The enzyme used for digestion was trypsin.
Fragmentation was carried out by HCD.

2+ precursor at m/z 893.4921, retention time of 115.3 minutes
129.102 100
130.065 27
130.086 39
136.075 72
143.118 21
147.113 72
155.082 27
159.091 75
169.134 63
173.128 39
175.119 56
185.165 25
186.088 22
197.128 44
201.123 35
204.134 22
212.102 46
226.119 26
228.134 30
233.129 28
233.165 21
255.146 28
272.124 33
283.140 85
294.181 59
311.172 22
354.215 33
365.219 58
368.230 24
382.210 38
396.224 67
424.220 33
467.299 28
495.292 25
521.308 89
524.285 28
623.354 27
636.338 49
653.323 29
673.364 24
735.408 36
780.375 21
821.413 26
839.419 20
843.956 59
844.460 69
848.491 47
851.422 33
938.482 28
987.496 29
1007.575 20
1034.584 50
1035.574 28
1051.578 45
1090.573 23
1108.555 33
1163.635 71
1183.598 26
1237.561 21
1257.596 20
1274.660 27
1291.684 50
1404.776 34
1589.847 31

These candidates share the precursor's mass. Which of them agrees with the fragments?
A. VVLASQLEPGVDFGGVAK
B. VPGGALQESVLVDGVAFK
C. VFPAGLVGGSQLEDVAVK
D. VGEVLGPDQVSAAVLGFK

VPGGALQESVLVDGVAFK, choice B. Matched b and y ions by option: 2 for A, 21 for B, 2 for C and 3 for D.

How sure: high
Fragment matches:
147.113 → y1 +K
294.181 → y2 +F
365.219 → y3 +A
521.308 → y5 +GV
636.338 → y6 +D
735.408 → y7 +V
848.491 → y8 +L
1034.584 → y10 +SV
1163.635 → y11 +E
1291.684 → y12 +Q
1404.776 → y13 +L
1589.847 → y16 +GGA
843.956 → y17++ +P
197.128 → b2 +VP
311.172 → b4 +GG
382.210 → b5 +A
495.292 → b6 +L
623.354 → b7 +Q
839.419 → b9 +ES
938.482 → b10 +V
1051.578 → b11 +L
129.102 → y1-H2O
130.086 → y1-NH3
1274.660 → y12-NH3
821.413 → b9-H2O
169.134 → a2
354.215 → a5
467.299 → a6
155.082 → int PG
186.088 → int GGA
212.102 → int PGG
228.134 → int GVA
272.124 → int VDG
283.140 → int PGGA
396.224 → int PGGAL
524.285 → int PGGALQ
844.460 → y17++ M+1